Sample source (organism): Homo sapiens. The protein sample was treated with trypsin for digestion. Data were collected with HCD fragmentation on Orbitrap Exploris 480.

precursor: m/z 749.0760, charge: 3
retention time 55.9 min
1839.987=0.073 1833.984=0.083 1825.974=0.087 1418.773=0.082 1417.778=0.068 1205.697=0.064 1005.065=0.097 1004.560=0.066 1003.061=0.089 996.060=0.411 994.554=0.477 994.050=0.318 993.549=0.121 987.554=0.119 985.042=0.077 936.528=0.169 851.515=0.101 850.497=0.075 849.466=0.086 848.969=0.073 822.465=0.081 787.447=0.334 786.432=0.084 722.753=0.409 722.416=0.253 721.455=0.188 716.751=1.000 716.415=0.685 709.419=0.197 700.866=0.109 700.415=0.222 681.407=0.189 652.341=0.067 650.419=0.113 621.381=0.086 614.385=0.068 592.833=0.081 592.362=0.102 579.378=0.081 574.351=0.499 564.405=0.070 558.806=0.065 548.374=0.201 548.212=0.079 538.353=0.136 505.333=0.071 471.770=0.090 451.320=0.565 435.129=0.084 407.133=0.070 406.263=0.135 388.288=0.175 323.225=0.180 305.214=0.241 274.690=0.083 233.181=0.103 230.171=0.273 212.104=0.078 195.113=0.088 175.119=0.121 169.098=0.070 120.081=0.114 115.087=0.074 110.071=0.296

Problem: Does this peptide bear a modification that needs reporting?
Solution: Yes, specifically a TMTpro tag on the N-terminus, phosphorylation on S3 and a TMTpro tag on K14.

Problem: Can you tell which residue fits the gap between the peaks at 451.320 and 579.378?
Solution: That is a gap of 128.058, so it matches glutamine (Q) (residue mass 128.059).

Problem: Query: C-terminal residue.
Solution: That is lysine (K).

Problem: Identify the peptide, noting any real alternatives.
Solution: [TMTpro]-TVS[Phospho]PDRLELEAAQK[TMTpro]
Posterior probability: 0.99

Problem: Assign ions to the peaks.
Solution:
ion	m/z
precursor-H3PO4+++ isotope	716.75
precursor-H3PO4+++	716.42
y1	451.32
b3-H3PO4	574.35
y11++	787.45
intact tag	305.21
y9++	681.41
y4	721.46
b1	406.26
y3	650.42
b6-H3PO4++	471.77
b13-H3PO4++ isotope	849.47
b5-H3PO4	786.43
y2	579.38
b8-H3PO4++	592.83
y5	850.50
b13-H3PO4++	848.97
b2	505.33
y8	1205.70